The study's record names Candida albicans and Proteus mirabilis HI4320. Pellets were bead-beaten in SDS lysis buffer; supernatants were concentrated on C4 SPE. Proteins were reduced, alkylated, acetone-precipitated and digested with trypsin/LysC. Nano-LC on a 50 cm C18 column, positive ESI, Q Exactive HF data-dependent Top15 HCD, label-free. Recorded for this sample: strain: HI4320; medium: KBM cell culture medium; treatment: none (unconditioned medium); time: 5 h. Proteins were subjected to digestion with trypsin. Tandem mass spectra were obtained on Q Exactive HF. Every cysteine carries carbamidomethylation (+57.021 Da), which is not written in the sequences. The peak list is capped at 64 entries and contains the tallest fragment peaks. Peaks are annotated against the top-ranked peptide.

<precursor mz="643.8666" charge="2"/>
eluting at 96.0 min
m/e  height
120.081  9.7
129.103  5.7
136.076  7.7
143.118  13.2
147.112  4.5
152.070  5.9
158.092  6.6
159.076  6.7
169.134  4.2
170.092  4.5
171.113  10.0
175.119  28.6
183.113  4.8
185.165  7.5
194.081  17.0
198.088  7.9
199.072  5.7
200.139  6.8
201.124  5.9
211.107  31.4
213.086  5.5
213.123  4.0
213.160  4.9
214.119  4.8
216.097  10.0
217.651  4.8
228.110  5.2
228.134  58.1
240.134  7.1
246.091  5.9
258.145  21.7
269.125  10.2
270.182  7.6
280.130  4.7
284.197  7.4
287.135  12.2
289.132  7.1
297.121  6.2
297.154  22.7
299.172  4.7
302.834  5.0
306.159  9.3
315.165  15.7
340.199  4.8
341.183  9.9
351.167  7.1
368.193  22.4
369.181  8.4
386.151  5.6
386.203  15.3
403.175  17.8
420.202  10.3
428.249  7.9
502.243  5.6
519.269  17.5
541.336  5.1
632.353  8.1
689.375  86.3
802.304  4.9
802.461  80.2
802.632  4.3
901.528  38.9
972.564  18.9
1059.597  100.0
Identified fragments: y1 at 175.119 | y2 at 306.159 | y3 at 420.202 | y4 at 519.269 | y5 at 632.353 | y6 at 689.375 | y7 at 802.461 | y8 at 901.528 | y9 at 972.564 | y10 at 1059.597 | b2 at 228.134 | b3 at 315.165 | b4 at 386.203 | y1-NH3 at 158.092 | y2-NH3 at 289.132 | y3-NH3 at 403.175 | y4-NH3 at 502.243 | b2-NH3 at 211.107 | b3-H2O at 297.154 | b4-H2O at 368.193 | b4-NH3 at 369.181 | a2 at 200.139 | internal AV-CO at 143.118 | internal SA at 159.076 | internal AV at 171.113 | internal VL-CO at 185.165 | internal QS-H2O at 198.088 | internal VL at 213.160 | internal VN at 214.119 | internal QS at 216.097 | internal SAV-H2O at 240.134 | internal NM at 246.091 | internal SAV at 258.145 | internal QSA-H2O at 269.125 | internal VLG at 270.182 | internal AVL at 284.197 | internal QSA at 287.135
Peptide candidates:
  VQSAVLGLVNMR (very high)
Modified residues: none
Backbone bonds with an ion: 10 of 11
Species: Proteus mirabilis
Residues whose order the peaks leave open: V1-Q2